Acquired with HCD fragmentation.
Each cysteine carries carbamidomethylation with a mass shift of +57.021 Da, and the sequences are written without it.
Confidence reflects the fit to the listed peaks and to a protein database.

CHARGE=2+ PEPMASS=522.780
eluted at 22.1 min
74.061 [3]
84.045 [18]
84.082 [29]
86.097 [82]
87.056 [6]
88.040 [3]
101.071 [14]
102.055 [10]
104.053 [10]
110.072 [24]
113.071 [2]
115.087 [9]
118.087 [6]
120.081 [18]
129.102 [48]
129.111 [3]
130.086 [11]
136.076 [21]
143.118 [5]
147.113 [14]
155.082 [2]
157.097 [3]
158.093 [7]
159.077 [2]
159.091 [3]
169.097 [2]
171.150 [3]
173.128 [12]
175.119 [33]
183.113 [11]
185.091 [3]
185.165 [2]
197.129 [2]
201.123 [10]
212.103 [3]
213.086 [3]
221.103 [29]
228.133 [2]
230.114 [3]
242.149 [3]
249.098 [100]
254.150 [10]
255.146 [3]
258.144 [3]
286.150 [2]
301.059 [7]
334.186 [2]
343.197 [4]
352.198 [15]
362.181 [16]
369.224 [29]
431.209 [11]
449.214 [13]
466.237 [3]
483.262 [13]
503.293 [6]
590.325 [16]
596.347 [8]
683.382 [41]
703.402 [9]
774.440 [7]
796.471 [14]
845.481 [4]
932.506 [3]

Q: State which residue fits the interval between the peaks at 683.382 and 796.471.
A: Peak-to-peak difference 113.089; matches leucine or isoleucine (L/I), residue mass 113.084.

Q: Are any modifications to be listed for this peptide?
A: Yes. Mods: cyclisation to pyroglutamate on the N-terminus.

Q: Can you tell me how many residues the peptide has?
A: 9 residues in total.

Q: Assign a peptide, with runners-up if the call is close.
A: [Gln->pyro-Glu]-QHISLNPPR
How sure: 0.90

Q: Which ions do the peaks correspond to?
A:
- a1, 84.045
- imm(L/I), 86.097
- imm(N), 87.056
- imm(Q), 101.071
- imm(H), 110.072
- y1-NH3, 158.093
- internal IS-CO, 173.128
- y1, 175.119
- internal IS-H2O, 183.113
- internal IS, 201.123
- internal NP, 212.103
- a2, 221.103
- internal LN, 228.133
- b2, 249.098
- y2-NH3, 255.146
- a3, 334.186
- y3-NH3, 352.198
- b3, 362.181
- y3, 369.224
- b4, 449.214
- y4-NH3, 466.237
- y4, 483.262
- y5, 596.347
- y6, 683.382
- y7, 796.471

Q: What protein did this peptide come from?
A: Eosinophil cationic protein (RNASE3, P12724), residues 41 to 49.

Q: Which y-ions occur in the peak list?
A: y1, y3, y4, y5, y6 and y7.

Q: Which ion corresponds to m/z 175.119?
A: The peak at m/z 175.119 belongs to y1, i.e. the last residue (R), charge 1+.